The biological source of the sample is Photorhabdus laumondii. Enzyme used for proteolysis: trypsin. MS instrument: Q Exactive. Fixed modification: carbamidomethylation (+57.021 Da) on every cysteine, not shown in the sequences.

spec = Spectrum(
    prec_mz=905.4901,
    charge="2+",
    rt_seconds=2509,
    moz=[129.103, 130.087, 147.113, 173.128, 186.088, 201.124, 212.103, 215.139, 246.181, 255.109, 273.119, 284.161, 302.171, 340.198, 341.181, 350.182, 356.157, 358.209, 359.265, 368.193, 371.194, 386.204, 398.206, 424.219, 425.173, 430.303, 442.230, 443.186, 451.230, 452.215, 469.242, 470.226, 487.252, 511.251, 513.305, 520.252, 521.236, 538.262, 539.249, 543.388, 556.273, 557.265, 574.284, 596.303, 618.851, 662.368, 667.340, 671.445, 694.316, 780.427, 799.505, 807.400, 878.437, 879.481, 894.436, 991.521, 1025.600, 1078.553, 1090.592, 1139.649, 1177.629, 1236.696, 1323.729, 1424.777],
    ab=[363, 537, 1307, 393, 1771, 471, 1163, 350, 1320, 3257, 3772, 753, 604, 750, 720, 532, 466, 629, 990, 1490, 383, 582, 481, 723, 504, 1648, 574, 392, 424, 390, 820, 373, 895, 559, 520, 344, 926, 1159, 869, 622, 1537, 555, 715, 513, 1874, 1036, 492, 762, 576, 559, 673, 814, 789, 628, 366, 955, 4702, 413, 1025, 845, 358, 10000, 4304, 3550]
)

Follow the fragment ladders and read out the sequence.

A neutral mass of 1808.966 Da follows from the precursor at m/z 905.4901 with charge 2+.

y series, C-terminal residue first, counted from water plus a proton (19.018):
y1 147.113: +128.095 = K
y2 246.181: +99.068 = V
y3 359.265: +113.084 = L/I
y4 430.303: +71.038 = A
y5 543.388: +113.085 = L/I
y6 671.445: +128.057 = Q
y7 799.505: +128.060 = Q
y9 1025.600: +226.095 = a mass that would fit E + P
y10 1139.649: +114.049 = N
y11 1236.696: +97.047 = P
y12 1323.729: +87.033 = S
y13 1424.777: +101.048 = T
The whole peptide (MH+) lies 385.20 above the last y ion, matching an unassigned stretch

b ions: N-terminus first, starting mass one proton (1.007):
b2 186.088: +185.081 = a mass that would fit A + N, or G + Q
b3 273.119: +87.031 = S
b4 386.204: +113.085 = L/I
b5 487.252: +101.048 = T
b6 574.284: +87.032 = S

Sequence with mass gaps: {185.081}SLTSPN{226.095}QQLALVK. Any L could be I.

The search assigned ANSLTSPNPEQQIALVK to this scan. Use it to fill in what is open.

AN weighs 185.080, for the gap of 185.081.
PE weighs 226.095, for the gap of 226.095.
The peptide's calculated mass is 1808.963 Da.

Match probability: 0.99
Peak labels:
m/z 147.113: y1
m/z 246.181: y2
m/z 359.265: y3
m/z 430.303: y4
m/z 543.388: y5
m/z 671.445: y6
m/z 799.505: y7
m/z 1025.600: y9
m/z 513.305: y9++
m/z 1139.649: y10
m/z 1236.696: y11
m/z 618.851: y11++
m/z 1323.729: y12
m/z 662.368: y12++
m/z 1424.777: y13
m/z 186.088: b2
m/z 273.119: b3
m/z 386.204: b4
m/z 487.252: b5
m/z 574.284: b6
m/z 129.103: y1-H2O
m/z 130.087: y1-NH3
m/z 255.109: b3-H2O
m/z 368.193: b4-H2O
m/z 469.242: b5-H2O
m/z 470.226: b5-NH3
m/z 556.273: b6-H2O
m/z 358.209: a4
m/z 173.128: int(SL-CO)
m/z 201.124: int(SL)
m/z 212.103: int(PN)
m/z 215.139: int(LT)
m/z 284.161: int(SLT-H2O)
m/z 302.171: int(SLT)
m/z 596.303: int(PEQQI)
m/z 667.340: int(PEQQIA)
m/z 694.316: int(PNPEQQ)